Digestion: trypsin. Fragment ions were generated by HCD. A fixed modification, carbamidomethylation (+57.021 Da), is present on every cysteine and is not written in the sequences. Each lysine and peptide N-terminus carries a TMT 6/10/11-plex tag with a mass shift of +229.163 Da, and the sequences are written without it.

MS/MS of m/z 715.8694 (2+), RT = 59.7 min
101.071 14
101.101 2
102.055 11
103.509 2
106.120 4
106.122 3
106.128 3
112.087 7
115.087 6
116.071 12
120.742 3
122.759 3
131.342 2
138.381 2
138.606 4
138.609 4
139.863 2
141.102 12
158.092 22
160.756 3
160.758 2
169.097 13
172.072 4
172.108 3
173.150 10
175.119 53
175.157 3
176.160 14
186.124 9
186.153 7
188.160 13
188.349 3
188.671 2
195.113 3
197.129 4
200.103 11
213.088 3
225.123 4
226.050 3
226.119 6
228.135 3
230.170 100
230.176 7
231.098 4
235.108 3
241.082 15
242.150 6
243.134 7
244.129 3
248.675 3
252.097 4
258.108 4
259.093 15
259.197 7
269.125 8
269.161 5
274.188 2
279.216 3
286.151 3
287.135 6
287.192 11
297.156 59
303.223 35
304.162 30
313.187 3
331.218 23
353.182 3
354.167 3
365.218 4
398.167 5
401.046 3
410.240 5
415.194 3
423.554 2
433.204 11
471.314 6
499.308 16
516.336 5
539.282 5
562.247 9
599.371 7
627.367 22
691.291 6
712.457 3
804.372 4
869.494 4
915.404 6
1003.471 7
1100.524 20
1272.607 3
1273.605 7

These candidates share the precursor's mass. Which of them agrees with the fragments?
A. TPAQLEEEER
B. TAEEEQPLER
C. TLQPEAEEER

A; TPAQLEEEER. Number of matched b and y ions: 12 for A, 4 for B and 7 for C.

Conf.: confident, 99%
Fragment annotation: intact tag at 230.170, int(PAQ) at 297.156, y1 at 175.119, a1 at 303.223, y2 at 304.162, b1 at 331.218, y1-NH3 at 158.092, b4 at 627.367, y9 at 1100.524, b3 at 499.308, imm(Q) at 101.071, imm(E) at 102.055, y3 at 433.204, y4 at 562.247, y8 at 1003.471, imm(R-NH3) at 112.087, a4 at 599.371, y2-NH3 at 287.135, y5 at 691.291, a3 at 471.314, y7-NH3 at 915.404, int(PAQLE) at 539.282, int(PAQL) at 410.240, y6 at 804.372, b6 at 869.494, int(AQL) at 313.187, y2-H2O at 286.151, y3-H2O at 415.194